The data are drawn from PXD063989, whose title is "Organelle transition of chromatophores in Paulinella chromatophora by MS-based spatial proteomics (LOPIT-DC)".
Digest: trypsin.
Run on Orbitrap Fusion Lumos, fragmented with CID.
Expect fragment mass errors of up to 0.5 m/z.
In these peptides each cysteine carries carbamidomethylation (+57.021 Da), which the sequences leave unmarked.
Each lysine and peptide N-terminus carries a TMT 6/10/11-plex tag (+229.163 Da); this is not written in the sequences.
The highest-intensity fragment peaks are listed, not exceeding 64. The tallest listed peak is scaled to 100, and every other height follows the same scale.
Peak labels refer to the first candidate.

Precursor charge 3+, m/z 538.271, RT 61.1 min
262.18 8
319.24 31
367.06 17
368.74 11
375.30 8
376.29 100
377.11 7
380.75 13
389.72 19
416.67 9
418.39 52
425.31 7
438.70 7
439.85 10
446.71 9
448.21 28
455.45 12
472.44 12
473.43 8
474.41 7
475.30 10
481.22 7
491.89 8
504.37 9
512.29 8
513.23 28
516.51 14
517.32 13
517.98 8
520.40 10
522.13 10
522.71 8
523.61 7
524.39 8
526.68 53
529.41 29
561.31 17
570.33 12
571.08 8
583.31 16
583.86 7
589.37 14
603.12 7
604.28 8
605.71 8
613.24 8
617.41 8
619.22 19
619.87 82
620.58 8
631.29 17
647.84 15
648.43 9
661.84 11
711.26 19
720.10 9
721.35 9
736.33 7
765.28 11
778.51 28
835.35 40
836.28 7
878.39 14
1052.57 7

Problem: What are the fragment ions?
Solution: 262.18 [y2] | 319.24 [y3] | 418.39 [y8++ or b6++] | 446.71 [b7++] | 448.21 [y4] | 491.89 [y9++] | 517.98 [b8-H2O++] | 526.68 [b8++] | 561.31 [y5] | 583.31 [b9++ or y11-H2O++] | 631.29 [b4] | 647.84 [b10++] | 720.10 [b12++] | 721.35 [y6] | 778.51 [b5 or y7] | 835.35 [y8] | 836.28 [y8 iso1] | 1052.57 [b8]

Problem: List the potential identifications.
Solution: SLNSFGGCLEGSR [firm, 99%]

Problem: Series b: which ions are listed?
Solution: b4, b7, b8, b10 and b12.

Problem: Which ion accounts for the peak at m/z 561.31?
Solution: The peak at m/z 561.31 is assigned to y5, which represents the last 5 residues (LEGSR), charge 1+.

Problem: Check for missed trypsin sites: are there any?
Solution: No site was missed.